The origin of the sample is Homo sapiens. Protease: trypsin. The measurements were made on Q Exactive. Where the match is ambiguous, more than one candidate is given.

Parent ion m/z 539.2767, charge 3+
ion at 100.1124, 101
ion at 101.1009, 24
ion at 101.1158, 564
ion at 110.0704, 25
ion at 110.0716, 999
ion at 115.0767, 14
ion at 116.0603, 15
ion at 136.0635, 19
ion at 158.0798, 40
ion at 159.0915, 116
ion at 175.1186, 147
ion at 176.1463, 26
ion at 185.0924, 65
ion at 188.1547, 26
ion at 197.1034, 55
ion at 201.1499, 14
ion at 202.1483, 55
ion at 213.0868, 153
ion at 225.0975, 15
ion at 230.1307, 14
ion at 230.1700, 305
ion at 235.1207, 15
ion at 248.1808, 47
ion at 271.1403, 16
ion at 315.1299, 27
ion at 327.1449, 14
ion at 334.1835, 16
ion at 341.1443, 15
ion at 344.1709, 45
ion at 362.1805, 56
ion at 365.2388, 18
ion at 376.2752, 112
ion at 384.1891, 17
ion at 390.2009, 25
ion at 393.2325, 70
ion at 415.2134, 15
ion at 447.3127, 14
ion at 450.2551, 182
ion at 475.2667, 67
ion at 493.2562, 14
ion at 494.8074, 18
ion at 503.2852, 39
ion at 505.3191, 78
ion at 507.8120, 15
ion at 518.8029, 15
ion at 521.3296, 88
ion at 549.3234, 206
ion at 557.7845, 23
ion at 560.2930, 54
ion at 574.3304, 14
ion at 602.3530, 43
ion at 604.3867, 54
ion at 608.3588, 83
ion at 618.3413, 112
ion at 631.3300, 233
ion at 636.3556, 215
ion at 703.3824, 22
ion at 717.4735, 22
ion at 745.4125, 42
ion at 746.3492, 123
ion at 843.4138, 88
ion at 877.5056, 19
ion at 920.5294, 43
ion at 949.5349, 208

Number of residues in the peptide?
Residue count: 13.

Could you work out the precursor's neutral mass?
(m/z − 1.00728) × 3 = 1614.808 Da.

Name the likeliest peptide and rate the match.
(+229.16)-YGVSHPDAGAAWR
Assignment confidence: 99%
Competing matches: none

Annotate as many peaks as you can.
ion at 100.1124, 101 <unassigned>
ion at 101.1009, 24 <unassigned>
ion at 101.1158, 564 <unassigned>
ion at 110.0704, 25 <unassigned>
ion at 110.0716, 999 <imm. H>
ion at 115.0767, 14 <unassigned>
ion at 116.0603, 15 <unassigned>
ion at 136.0635, 19 <unassigned>
ion at 158.0798, 40 <unassigned>
ion at 159.0915, 116 <imm. W>
ion at 175.1186, 147 <y1+>
ion at 176.1463, 26 <unassigned>
ion at 185.0924, 65 <internal PD-CO>
ion at 188.1547, 26 <unassigned>
ion at 197.1034, 55 <internal SH-CO>
ion at 201.1499, 14 <unassigned>
ion at 202.1483, 55 <unassigned>
ion at 213.0868, 153 <internal PD>
ion at 225.0975, 15 <internal SH>
ion at 230.1307, 14 <unassigned>
ion at 230.1700, 305 <intact tag>
ion at 235.1207, 15 <internal HP>
ion at 248.1808, 47 <unassigned>
ion at 271.1403, 16 <internal AGAA>
ion at 315.1299, 27 <internal DAGA>
ion at 327.1449, 14 <unassigned>
ion at 334.1835, 16 <unassigned>
ion at 341.1443, 15 <internal PDAG>
ion at 344.1709, 45 <y2-NH3+>
ion at 362.1805, 56 <unassigned>
ion at 365.2388, 18 <a1+>
ion at 376.2752, 112 <unassigned>
ion at 384.1891, 17 <unassigned>
ion at 390.2009, 25 <unassigned>
ion at 393.2325, 70 <b1+>
ion at 415.2134, 15 <unassigned>
ion at 447.3127, 14 <unassigned>
ion at 450.2551, 182 <b2+>
ion at 475.2667, 67 <unassigned>
ion at 493.2562, 14 <unassigned>
ion at 494.8074, 18 <unassigned>
ion at 503.2852, 39 <unassigned>
ion at 505.3191, 78 <unassigned>
ion at 507.8120, 15 <unassigned>
ion at 518.8029, 15 <unassigned>
ion at 521.3296, 88 <a3+>
ion at 549.3234, 206 <b3+>
ion at 557.7845, 23 <unassigned>
ion at 560.2930, 54 <y5+>
ion at 574.3304, 14 <unassigned>
ion at 602.3530, 43 <unassigned>
ion at 604.3867, 54 <unassigned>
ion at 608.3588, 83 <a4+>
ion at 618.3413, 112 <b4-H2O+>
ion at 631.3300, 233 <y6+>
ion at 636.3556, 215 <b4+>
ion at 703.3824, 22 <unassigned>
ion at 717.4735, 22 <unassigned>
ion at 745.4125, 42 <unassigned>
ion at 746.3492, 123 <unassigned>
ion at 843.4138, 88 <y8+>
ion at 877.5056, 19 <unassigned>
ion at 920.5294, 43 <unassigned>
ion at 949.5349, 208 <unassigned>

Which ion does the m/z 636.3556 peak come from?
It is b4+ at m/z 636.3556: the first 4 residues (YGVS), charge 1+.

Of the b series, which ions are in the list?
b1, b2, b3 and b4.

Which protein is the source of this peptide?
Alpha-N-acetylglucosaminidase (NAGLU, P54802), residues 483 to 495.

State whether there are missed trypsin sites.
It has none.